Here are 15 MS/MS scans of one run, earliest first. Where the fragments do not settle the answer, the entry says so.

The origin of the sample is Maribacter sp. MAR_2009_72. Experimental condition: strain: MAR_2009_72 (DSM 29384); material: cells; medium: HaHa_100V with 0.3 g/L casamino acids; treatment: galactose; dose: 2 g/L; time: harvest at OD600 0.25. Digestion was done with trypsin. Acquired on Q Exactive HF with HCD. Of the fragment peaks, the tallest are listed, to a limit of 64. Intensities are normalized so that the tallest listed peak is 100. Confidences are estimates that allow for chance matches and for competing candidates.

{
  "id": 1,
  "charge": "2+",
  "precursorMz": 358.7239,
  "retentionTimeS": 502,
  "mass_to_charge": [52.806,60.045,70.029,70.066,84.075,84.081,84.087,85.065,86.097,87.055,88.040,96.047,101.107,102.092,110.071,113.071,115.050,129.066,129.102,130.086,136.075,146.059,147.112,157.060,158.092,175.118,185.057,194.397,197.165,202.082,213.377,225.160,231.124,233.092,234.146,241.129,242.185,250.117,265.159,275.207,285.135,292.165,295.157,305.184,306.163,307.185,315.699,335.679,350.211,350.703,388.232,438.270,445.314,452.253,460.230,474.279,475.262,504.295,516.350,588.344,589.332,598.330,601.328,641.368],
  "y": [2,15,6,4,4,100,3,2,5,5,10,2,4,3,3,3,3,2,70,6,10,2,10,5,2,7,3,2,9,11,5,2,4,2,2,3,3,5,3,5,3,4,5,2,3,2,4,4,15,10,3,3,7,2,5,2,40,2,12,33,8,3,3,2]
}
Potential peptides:
#1 KLASAAR, 30%
Peak labels: 60.045 [immonium S], 84.081 [immonium K-17], 86.097 [immonium L/I], 101.107 [a1], 158.092 [y1-17], 175.118 [y1], 225.160 [b2-17], 242.185 [b2], 350.211 [precursor-17^2], 475.262 [y5], 588.344 [y6]

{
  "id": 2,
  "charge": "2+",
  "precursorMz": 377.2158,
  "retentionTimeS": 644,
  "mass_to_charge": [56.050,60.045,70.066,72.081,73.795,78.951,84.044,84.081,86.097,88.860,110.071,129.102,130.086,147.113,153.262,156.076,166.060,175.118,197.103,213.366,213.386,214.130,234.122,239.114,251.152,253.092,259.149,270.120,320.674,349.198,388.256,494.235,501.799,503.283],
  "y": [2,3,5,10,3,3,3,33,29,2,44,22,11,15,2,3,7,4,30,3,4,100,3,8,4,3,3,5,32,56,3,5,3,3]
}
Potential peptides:
#1 IHDAGLK, 90%
Molecular formula: C33H56N10O10 | Share of listed intensity explained: 43% | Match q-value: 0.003 | Order not fixed by the main ion series: A4-G5
Peak labels: 84.081 [immonium K-17], 86.097 [immonium L/I], 110.071 [immonium H], 129.102 [y1-18], 130.086 [y1-17], 147.113 [y1], 251.152 [b2], 320.674 [y6^2], 388.256 [y4], 494.235 [b5], 503.283 [y5]

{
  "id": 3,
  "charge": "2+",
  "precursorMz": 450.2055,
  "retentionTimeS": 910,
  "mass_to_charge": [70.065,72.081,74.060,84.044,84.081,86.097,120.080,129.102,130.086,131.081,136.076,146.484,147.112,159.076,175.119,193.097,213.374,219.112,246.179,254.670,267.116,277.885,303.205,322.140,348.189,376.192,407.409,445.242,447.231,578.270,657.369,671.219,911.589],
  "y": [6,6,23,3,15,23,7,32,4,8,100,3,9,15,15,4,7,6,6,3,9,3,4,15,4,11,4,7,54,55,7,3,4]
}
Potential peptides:
#1 TGYMASNR, 85%
Molecular formula: C36H58N12O13S | Share of listed intensity explained: 62% | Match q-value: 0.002 | Order not fixed by the main ion series: T1-G2, S6-N7
Peak labels: 74.060 [a1], 131.081 [a2], 136.076 [immonium Y], 159.076 [b2], 175.119 [y1], 322.140 [b3], 376.192 [y3], 447.231 [y4], 578.270 [y5]

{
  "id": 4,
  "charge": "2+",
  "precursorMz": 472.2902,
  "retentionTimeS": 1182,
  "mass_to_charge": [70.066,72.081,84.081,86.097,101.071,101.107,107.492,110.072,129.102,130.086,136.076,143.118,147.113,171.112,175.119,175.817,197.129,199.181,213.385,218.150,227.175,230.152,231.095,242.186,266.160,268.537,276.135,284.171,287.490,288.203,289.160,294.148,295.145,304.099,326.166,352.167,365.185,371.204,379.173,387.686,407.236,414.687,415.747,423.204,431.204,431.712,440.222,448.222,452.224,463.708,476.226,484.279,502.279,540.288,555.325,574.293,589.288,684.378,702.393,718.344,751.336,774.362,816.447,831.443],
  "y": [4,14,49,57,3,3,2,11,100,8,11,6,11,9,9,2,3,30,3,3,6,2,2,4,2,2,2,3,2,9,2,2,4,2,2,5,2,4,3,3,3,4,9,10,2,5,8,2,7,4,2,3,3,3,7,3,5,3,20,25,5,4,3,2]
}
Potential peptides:
#1 IKFALSHK, 95%
Molecular formula: C45H74N12O10 | Share of listed intensity explained: 54% | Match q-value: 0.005 | Order not fixed by the main ion series: A4-L5
Peak labels: 84.081 [immonium K-17], 86.097 [immonium L/I], 101.107 [immonium K], 110.072 [immonium H], 129.102 [y1-18], 130.086 [y1-17], 147.113 [y1], 242.186 [b2], 266.160 [y2-18], 284.171 [y2], 371.204 [y3], 407.236 [y7-17^2], 415.747 [y7^2], 555.325 [y5], 684.378 [y6-18], 702.393 [y6]

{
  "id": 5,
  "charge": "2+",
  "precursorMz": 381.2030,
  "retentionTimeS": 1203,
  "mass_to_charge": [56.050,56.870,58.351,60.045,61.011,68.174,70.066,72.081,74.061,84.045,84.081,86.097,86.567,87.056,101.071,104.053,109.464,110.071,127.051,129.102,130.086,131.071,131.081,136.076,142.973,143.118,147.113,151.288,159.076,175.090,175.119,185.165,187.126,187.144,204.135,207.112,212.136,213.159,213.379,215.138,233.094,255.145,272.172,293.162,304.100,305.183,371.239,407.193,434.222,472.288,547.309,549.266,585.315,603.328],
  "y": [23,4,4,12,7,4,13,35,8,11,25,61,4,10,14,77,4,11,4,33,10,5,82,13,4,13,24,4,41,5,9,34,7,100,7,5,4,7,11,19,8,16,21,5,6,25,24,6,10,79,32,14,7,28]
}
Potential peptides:
#1 SAMTVPR, 90%
Molecular formula: C31H56N10O10S | Share of listed intensity explained: 45% | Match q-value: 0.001 | Order not fixed by the main ion series: S1-A2
Peak labels: 60.045 [a1], 70.066 [immonium P], 72.081 [immonium V], 74.061 [immonium T], 104.053 [immonium M], 131.081 [a2], 159.076 [b2], 175.119 [y1], 233.094 [int MT], 255.145 [y2-17], 272.172 [y2], 293.162 [y5-18^2], 371.239 [y3], 472.288 [y4], 585.315 [y5-18], 603.328 [y5]

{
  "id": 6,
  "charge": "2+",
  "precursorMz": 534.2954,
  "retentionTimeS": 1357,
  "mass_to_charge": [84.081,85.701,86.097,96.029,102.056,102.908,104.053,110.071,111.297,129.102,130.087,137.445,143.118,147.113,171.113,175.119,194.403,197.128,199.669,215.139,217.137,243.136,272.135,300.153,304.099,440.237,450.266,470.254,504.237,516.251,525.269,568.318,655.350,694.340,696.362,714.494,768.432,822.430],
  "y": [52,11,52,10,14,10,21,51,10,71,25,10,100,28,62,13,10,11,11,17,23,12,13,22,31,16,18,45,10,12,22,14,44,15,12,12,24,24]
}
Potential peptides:
#1 GIEISANHVK, 90%
Molecular formula: C46H78N14O15 | Share of listed intensity explained: 60% | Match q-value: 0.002 | Order not fixed by the main ion series: G1-I2, A6-V9
Peak labels: 84.081 [immonium K-17], 86.097 [immonium L/I], 102.056 [immonium E], 110.071 [immonium H], 129.102 [y1-18], 130.087 [y1-17], 143.118 [a2], 147.113 [y1], 171.113 [b2], 300.153 [b3], 440.237 [y8-18^2], 568.318 [y5], 655.350 [y6], 768.432 [y7]

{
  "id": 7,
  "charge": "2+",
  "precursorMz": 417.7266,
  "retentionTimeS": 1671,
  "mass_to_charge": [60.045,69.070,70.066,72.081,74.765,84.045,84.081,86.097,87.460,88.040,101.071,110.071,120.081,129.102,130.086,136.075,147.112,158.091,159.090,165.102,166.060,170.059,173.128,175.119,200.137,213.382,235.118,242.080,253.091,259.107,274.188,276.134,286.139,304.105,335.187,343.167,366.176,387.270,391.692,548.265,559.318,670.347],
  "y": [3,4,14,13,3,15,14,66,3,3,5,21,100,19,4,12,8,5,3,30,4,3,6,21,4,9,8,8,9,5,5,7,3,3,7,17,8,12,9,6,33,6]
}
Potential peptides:
#1 FQGDIVR, 60%
Peak labels: 72.081 [immonium V], 84.045 [immonium Q-17], 86.097 [immonium L/I], 88.040 [immonium D], 101.071 [immonium Q], 120.081 [immonium F], 158.091 [y1-17], 175.119 [y1], 259.107 [b2-17], 274.188 [y2], 276.134 [b2], 286.139 [int GDI], 335.187 [y6-18^2], 387.270 [y3], 559.318 [y5], 670.347 [y6-17]

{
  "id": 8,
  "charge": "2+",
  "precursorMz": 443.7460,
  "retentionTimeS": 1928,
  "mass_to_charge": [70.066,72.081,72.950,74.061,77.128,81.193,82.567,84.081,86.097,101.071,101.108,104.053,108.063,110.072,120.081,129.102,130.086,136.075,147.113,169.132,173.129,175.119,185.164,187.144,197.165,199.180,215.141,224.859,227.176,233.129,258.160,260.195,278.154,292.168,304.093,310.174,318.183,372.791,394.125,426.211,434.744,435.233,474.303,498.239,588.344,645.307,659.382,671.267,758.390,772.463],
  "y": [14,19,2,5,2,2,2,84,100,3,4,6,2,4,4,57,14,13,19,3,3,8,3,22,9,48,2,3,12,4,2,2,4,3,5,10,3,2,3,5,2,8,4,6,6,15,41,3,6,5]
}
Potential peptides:
#1 KLFGMYK, 45%
#2 KIFGMYK, 45%
Peak labels for the first candidate: 84.081 [immonium K-17], 86.097 [immonium L/I], 101.108 [a1], 104.053 [immonium M], 120.081 [immonium F], 129.102 [y1-18], 130.086 [y1-17], 136.075 [immonium Y], 147.113 [y1], 292.168 [y2-18], 310.174 [y2], 318.183 [int LFG], 434.744 [precursor-18^2], 435.233 [precursor-17^2], 498.239 [y4], 645.307 [y5], 758.390 [y6]

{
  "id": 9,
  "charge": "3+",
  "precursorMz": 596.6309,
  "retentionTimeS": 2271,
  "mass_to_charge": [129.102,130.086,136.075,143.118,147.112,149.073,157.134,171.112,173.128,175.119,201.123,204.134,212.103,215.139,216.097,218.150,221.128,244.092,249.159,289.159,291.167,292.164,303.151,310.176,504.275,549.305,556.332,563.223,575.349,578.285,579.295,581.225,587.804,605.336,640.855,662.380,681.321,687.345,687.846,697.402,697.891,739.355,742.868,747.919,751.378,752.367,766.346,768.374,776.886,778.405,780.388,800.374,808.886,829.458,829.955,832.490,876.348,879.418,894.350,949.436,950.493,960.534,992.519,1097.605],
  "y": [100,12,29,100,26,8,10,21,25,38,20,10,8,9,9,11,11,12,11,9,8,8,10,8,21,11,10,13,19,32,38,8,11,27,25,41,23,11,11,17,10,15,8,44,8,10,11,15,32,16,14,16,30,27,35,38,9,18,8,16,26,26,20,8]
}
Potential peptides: none found

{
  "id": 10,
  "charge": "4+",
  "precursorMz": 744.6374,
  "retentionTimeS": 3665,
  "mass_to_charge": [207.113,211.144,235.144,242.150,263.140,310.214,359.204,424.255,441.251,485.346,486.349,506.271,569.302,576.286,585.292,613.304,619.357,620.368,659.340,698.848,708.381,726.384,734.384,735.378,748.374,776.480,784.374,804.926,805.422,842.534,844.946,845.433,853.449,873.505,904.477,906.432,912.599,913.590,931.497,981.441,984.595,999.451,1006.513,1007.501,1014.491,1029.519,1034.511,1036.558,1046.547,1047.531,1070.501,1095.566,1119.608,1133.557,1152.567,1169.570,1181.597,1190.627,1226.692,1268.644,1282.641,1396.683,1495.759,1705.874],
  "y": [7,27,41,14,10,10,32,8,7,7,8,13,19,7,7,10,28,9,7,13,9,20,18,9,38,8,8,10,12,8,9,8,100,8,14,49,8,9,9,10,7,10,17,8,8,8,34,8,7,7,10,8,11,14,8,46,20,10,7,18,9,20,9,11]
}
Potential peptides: unidentified

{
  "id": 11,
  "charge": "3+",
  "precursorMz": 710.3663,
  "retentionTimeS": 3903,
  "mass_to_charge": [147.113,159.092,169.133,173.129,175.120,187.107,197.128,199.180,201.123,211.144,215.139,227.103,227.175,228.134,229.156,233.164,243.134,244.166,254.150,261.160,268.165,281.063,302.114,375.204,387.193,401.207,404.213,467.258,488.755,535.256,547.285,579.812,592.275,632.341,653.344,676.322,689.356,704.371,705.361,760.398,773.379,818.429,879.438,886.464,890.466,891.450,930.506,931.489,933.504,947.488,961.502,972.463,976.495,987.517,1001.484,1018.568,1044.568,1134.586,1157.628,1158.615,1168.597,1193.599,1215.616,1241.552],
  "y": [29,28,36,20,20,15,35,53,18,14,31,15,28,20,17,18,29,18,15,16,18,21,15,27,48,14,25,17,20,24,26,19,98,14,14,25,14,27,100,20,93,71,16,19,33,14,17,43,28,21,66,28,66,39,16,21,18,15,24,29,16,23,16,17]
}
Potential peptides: no reliable match

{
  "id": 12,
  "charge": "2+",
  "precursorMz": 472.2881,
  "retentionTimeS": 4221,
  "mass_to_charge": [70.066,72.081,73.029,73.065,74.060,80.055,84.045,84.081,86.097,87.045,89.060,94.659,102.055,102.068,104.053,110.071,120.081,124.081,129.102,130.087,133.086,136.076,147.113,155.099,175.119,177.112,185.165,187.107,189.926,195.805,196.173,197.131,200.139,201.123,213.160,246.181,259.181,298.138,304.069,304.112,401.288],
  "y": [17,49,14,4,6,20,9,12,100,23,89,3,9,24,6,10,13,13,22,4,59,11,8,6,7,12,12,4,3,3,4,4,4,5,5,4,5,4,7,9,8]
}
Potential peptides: none found

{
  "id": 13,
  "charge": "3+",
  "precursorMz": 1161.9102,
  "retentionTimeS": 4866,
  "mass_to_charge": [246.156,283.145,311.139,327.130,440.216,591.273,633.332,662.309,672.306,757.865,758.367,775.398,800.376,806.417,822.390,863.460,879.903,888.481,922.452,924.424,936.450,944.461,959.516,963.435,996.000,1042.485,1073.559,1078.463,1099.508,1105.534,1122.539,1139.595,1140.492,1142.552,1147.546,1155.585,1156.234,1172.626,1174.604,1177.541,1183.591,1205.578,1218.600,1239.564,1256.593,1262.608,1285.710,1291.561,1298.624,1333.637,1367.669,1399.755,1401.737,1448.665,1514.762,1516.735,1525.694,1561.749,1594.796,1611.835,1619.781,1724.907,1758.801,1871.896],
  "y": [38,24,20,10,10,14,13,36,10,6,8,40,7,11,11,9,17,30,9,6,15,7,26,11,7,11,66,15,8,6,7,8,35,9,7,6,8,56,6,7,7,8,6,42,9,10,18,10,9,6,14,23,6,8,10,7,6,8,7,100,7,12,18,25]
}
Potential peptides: not identified

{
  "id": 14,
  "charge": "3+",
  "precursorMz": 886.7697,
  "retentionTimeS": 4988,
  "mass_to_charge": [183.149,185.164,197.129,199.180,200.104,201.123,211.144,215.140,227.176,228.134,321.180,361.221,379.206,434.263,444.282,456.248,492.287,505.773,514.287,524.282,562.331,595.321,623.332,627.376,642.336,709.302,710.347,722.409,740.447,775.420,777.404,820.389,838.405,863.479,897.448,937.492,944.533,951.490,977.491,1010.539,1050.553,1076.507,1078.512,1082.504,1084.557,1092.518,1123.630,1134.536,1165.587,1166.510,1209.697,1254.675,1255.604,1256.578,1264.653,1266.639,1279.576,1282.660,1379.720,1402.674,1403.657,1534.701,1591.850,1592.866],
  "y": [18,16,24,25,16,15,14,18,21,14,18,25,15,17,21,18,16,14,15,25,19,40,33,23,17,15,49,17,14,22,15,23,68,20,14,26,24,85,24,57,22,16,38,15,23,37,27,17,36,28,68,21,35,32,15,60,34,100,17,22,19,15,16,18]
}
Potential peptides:
#1 YSSLEEIDDNILTDVLQDAYSVR, 90%
Molecular formula: C115H180N28O44 | Share of listed intensity explained: 30% | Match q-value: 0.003 | Order not fixed by the main ion series: Y1-E6, I7-I11, S21-R23
Peak labels: 361.221 [y3], 456.248 [int DNIL], 524.282 [y4], 595.321 [y5], 709.302 [b6], 710.347 [y6], 820.389 [y7-18], 838.405 [y7], 951.490 [y8], 1050.553 [y9], 1165.587 [y10], 1266.639 [y11], 1279.576 [b11], 1379.720 [y12]
Another precursor seems to contribute: IAGHLGLSNFIMFYDSNDVQLSSK (3+, m/z 886.11): 321.180 [y3], 379.206 [b4], 434.263 [y4], 863.479 [b9], 977.491 [y9], 1010.539 [b10], 1092.518 [y10], 1123.630 [b11], 1254.675 [b12]

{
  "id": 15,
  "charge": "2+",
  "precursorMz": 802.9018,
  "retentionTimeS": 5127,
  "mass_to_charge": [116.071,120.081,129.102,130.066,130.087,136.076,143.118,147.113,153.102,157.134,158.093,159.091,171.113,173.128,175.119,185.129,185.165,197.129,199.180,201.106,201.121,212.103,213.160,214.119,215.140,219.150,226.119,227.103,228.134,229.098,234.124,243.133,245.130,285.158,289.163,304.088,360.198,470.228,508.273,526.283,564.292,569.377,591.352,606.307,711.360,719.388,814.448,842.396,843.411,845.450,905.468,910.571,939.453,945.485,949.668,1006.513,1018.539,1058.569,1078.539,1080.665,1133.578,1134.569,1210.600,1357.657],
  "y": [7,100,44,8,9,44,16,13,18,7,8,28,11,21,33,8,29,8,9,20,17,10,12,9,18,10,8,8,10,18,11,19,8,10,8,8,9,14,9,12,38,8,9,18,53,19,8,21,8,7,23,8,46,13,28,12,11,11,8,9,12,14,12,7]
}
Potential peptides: unassigned